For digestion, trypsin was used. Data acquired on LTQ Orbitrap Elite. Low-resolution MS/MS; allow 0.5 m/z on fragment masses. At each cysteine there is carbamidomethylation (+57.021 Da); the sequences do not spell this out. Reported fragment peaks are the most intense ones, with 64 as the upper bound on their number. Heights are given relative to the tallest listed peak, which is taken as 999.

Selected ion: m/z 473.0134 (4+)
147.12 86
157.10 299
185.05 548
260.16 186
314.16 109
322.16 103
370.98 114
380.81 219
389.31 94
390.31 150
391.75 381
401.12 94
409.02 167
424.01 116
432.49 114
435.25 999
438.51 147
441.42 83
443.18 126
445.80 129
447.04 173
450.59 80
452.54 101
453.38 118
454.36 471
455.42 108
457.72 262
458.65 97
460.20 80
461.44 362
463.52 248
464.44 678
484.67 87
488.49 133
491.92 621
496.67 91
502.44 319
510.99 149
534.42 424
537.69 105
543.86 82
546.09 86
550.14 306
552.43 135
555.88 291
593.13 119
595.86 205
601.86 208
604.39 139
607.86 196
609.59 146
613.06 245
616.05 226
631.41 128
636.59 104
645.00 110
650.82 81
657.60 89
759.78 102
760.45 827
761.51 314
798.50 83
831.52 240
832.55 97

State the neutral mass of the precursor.
Neutral mass = 4 × (m/z − 1.00728) = 1888.024 Da.

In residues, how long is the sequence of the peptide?
The peptide has 17 residues.

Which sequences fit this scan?
KLPVNLNQLSPTNHASR, 99%

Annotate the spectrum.
y1-H2O 157.10, b7(2+) 390.31, y7(2+) 391.75, y8(2+) 435.25, b8(2+) 454.36, y9(2+) 491.92, b9(2+) 510.99, b5-H2O 534.42, y15(3+) 550.14, b5 552.43, y10(2+) 555.88, y11(2+) 613.06

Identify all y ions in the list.
y7, y8, y9, y10, y11 and y15.

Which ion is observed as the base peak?
The ion observed at m/z 435.25 is y8(2+). It represents the last 8 residues (SPTNHASR), charge 2+.

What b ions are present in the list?
b5, b7, b8 and b9.

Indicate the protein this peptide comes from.
SAM-dependent MTase RsmB/NOP-type domain-containing protein (Tb05.3C6.540, Q582C3), residues 569 to 585.